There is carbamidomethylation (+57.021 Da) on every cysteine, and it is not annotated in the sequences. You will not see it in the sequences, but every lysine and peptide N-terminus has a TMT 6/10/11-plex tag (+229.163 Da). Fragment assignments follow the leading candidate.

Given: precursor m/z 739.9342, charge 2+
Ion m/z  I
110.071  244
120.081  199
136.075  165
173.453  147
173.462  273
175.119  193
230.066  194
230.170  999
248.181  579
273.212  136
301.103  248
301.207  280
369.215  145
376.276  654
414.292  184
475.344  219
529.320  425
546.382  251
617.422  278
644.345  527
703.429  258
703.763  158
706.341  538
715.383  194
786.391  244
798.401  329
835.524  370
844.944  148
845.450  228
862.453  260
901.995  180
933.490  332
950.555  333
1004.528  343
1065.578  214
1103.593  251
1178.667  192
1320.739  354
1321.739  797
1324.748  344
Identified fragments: y1 (376.276), y2 (475.344), y3 (546.382), y4 (617.422), y6 (835.524), y7 (950.555), y8 (1065.578), y9 (1178.667), b1 (301.207), b2 (414.292), b3 (529.320), b4 (644.345), b5 (715.383), b6 (862.453), b7 (933.490), b8 (1004.528), b9 (1103.593), a1 (273.212), immonium F (120.081), cleaved tag (230.170)
Top candidate: ALDDAFAAVK
Posterior probability: 99%
Other candidates: nothing close
Chemical formula: C62[13C]8H113N13[15N]2O19
Theoretical neutral mass: 1477.8546 Da
Precursor mass error: -0.5 ppm
Intensity explained: 54%
Backbone bonds with an ion: 9 of 9
Taxon: Homo sapiens
Observed mass: 1477.854 Da
Stretches of unproven order: none

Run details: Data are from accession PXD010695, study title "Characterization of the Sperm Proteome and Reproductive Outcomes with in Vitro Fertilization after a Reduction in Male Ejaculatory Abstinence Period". The sample under study is from Homo sapiens. The sample: material: sperm from semen; clinical group: normal. Digestion was done with trypsin. Instrument used: Orbitrap Fusion. Fragmentation used: HCD.